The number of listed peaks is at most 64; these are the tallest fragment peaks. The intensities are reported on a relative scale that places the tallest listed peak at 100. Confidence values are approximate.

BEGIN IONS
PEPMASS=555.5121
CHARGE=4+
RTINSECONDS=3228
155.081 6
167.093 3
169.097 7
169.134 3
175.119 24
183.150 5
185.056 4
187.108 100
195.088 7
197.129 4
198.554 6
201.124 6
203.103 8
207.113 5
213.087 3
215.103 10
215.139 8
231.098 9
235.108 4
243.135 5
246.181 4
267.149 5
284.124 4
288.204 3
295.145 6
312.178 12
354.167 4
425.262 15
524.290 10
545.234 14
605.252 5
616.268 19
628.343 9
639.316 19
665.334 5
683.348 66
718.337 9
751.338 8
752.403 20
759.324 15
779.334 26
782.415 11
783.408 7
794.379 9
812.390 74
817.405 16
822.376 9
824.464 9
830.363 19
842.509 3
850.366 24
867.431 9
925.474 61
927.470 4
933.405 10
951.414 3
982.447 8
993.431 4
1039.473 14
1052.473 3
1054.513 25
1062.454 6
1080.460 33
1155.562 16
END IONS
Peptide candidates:
- DVTDRGDAYATELEEELHR	0.99
Calculated mass: 2218.0138 Da; Share of listed intensity explained: 57%; Cleavages seen: 12 of 18; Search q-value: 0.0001; Observed mass: 2218.019 Da; Order not shown by the fragments: D1-V2, T3-D7
Explained peaks:
y1	175.119
y2	312.178
y3	425.262
y5	683.348
y6	812.390
y7	925.474
y8	1054.513
y9	1155.562
b2	215.103
b7	759.324
b8	830.363
b9	993.431
y5-18	665.334
y6-18	794.379
a2	187.108
int VT	201.124
int TE-28	203.103
int AY-28	207.113
int TE-18	213.087
int EL-28	215.139
int TE	231.098
int AY	235.108
int EL	243.135

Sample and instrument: This sample is of Schistosoma mansoni origin. Conditions of this sample: material: esophageal fragment; time: adult, 45 days after mouse infection. Cleavage enzyme: trypsin.